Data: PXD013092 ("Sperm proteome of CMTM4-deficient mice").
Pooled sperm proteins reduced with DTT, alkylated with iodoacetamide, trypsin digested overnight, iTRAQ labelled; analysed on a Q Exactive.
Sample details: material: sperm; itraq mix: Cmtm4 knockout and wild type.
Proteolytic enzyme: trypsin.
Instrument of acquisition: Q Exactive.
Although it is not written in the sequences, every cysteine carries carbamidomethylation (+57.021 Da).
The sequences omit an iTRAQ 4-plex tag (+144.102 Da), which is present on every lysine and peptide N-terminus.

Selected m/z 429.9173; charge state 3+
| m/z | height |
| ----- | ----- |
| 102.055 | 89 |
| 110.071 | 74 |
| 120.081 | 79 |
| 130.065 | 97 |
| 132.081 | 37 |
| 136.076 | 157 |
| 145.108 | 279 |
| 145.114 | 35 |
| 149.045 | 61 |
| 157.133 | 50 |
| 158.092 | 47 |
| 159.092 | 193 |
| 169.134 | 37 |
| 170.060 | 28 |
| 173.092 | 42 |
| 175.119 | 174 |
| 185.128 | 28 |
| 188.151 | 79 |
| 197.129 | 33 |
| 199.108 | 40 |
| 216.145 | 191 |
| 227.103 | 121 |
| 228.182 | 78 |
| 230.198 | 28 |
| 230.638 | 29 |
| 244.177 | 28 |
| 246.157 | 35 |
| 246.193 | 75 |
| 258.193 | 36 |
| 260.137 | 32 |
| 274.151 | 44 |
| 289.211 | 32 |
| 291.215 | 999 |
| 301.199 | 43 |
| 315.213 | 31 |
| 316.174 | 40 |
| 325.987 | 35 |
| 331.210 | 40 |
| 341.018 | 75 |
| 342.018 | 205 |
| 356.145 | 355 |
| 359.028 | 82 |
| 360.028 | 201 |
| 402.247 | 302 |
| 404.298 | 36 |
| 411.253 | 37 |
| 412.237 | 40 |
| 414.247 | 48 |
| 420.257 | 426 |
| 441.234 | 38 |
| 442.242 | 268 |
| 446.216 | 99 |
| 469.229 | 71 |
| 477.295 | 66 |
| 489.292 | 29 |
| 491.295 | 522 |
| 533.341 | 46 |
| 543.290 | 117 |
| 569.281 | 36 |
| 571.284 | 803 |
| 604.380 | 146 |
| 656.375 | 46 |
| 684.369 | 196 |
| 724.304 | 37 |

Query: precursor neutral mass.
Subtract 1.00728 from the m/z and multiply the result by 3: 1286.730 Da.

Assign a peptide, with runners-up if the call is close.
APEEILAEK
Posterior probability: 0.99

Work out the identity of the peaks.
102.055 is imm(E), 145.108 is whole tag, 157.133 is int LA-CO, 185.128 is int LA, 188.151 is a1, 199.108 is int PE-CO, 216.145 is b1, 227.103 is int PE, 291.215 is y1, 356.145 is int PEE, 402.247 is y2-H2O, 414.247 is a3, 420.257 is y2, 442.242 is b3, 469.229 is int PEEI, 491.295 is y3, 543.290 is a4, 571.284 is b4, 604.380 is y4, 656.375 is a5, 684.369 is b5

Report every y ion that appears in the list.
y1, y2, y3 and y4.

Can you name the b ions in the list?
b1, b3, b4 and b5.